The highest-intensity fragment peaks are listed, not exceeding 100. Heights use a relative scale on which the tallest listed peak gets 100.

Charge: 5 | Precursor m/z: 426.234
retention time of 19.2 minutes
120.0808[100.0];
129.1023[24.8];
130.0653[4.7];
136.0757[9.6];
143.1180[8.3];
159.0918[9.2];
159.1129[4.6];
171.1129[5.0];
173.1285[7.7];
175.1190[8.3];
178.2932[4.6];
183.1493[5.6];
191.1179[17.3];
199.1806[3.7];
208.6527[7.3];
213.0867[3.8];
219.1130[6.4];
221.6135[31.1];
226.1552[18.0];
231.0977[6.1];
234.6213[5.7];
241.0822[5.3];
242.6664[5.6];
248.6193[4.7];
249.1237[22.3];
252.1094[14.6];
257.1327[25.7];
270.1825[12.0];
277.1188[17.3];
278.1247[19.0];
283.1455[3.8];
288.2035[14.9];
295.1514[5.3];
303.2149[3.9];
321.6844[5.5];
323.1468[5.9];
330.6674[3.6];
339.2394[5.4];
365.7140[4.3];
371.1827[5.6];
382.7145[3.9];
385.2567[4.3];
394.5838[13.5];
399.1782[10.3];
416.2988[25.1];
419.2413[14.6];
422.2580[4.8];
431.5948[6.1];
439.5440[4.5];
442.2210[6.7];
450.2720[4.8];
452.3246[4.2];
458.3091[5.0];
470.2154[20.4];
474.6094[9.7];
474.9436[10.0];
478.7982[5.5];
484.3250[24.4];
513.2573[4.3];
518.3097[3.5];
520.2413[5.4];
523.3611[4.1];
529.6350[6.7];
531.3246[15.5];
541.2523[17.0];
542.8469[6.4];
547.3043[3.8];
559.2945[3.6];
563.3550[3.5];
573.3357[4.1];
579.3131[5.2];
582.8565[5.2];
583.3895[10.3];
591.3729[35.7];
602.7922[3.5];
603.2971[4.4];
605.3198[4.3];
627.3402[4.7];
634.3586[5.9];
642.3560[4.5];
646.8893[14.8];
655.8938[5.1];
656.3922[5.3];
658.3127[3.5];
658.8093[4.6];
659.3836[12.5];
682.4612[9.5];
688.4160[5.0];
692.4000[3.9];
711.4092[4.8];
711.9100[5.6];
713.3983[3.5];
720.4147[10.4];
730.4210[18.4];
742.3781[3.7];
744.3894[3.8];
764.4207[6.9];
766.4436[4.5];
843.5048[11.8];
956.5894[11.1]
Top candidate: GGHFAAFEEPKLLAQDIRK - 99%
Mods: none | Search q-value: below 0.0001 | Observed mass: 2126.134 Da | Order not fixed by the main ion series: G1-H3, R18-K19
Identified fragments:
120.08	immonium F
129.10	y1-18
191.12	int FA-28
208.65	y3(2+)
219.11	int FA
226.16	int PK
249.12	int FE-28
252.11	b3
277.12	int FE
303.21	y2
321.68	y5-17(2+)
339.24	int PKL
365.71	y6(2+)
371.18	a4
394.58	y10(3+)
399.18	b4
416.30	y3
422.26	y7(2+)
442.22	a5
452.32	int PKLL
470.22	b5
478.80	y8(2+)
513.26	a6
523.36	int PKLLA
529.64	y13(3+)
531.32	y4
541.25	b6
542.85	y9(2+)
582.86	y10-17(2+)
591.37	y10(2+)
642.36	y5-17
646.89	y11-18(2+)
655.89	y11(2+)
656.39	y11(2+) iso1
659.38	y5
711.41	y12-18(2+)
711.91	y12-18(2+) iso1
713.40	y6-17
720.41	y12(2+)
730.42	y6
843.50	y7
956.59	y8

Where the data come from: Organism: Mus musculus. Experimental condition: material: chromatoid body from testis; genotype: Smg6 germ-cell conditional knockout (Ngn3-Cre); extract: DDX4 immunoprecipitation (chromatoid body isolation). The protease here was trypsin. Recorded with HCD fragmentation (instrument: LTQ Orbitrap Elite).